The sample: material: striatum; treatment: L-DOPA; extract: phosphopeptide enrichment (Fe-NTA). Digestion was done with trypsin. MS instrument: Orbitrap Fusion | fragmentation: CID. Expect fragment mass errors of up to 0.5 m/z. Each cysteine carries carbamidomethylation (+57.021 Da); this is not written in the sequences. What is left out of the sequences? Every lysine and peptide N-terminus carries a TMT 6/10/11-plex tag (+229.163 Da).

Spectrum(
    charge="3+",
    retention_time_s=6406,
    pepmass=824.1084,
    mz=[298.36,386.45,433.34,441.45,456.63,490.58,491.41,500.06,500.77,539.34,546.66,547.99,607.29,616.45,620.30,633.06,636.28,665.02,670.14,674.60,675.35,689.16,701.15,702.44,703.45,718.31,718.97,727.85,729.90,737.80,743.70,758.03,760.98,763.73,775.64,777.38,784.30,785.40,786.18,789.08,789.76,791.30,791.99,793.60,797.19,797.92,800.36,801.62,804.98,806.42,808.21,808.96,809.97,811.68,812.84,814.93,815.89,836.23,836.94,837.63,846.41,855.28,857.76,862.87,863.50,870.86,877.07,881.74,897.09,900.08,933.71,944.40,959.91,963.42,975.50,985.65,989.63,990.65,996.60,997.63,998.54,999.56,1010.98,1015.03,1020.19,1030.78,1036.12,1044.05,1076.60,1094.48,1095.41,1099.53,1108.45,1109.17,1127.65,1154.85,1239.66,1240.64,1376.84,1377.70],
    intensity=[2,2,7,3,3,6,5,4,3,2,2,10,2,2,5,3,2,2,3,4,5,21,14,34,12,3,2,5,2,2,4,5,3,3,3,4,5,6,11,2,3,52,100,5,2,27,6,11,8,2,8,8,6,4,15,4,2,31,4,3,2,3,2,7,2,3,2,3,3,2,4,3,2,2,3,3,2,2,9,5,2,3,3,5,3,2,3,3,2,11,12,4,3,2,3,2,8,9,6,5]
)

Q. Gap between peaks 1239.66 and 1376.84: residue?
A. The gap equals 137.18 and corresponds to histidine (H), which has a residue mass of 137.06.

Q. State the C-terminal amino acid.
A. That is lysine (K).

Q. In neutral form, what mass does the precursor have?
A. 2469.303 Da [(m/z − 1.00728) × 3].

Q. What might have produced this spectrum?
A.
1) SSSPLPTVQLHPQS(ph)PTAGK	99%

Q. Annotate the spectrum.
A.
y2 433.34
y5 702.44
y8 1094.48
y8 2+ 547.99
y9 2+ 616.45
y12 2+ 786.18
b5 701.15
b10 1239.66
b11 1376.84
b11 2+ 689.16
b13 2+ 801.62
y8-H3PO4 996.60
b14-H3PO4 2+ 836.23
precursor-H3PO4 3+ 791.30
y5 13C 703.45
b11 13C 1377.70

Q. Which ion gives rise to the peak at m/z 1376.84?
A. Ion b11 is the peak at m/z 1376.84: the first 11 residues (SSSPLPTVQLH), charge 1+.

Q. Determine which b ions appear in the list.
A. b5, b10, b11 and b13.